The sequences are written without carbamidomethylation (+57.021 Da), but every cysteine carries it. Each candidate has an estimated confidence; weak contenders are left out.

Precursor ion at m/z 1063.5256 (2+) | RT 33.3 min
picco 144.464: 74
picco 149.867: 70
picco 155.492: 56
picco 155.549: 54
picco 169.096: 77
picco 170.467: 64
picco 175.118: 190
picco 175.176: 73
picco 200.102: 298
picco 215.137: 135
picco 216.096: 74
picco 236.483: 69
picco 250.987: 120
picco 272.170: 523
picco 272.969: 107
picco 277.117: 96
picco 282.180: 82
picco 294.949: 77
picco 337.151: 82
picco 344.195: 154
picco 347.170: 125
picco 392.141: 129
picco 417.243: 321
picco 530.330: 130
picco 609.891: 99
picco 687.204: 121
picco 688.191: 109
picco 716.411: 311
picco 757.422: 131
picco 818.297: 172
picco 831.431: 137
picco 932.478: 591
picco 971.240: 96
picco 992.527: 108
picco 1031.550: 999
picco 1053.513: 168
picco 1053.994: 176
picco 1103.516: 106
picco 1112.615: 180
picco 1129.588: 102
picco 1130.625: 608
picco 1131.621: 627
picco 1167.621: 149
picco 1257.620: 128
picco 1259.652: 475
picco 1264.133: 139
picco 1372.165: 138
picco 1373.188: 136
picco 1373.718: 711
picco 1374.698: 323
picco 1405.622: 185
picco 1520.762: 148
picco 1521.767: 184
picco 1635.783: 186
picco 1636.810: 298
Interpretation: ITFEDFNEVVTDWILER
Confidence: very strong
Other contenders: n/a
Molecular formula: C98H144N22O31; Precursor mass error: -0.1 ppm; Organism: Homo sapiens; Order not fixed by the main ion series: I1-T2, F3-E4, L15-E16
Labelled peaks:
mz,ion
175.118,y1+
215.137,b2+
277.117,FE internal
344.195,b3-H2O+
392.141,FED internal
417.243,y3+
530.330,y4+
716.411,y5+
831.431,y6+
932.478,y7+
1031.550,y8+
1112.615,y9-H2O+
1130.625,y9+
1131.621,y9+ isotope
1259.652,y10+
1373.718,y11+
1520.762,y12+
1521.767,y12+ isotope
1635.783,y13+

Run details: The material is from Homo sapiens. Sample details: strain: HEK293T; material: virus-like particles; genotype: GAG-TANK bait. Enzymatic digestion was performed using trypsin. Precursors were fragmented using HCD.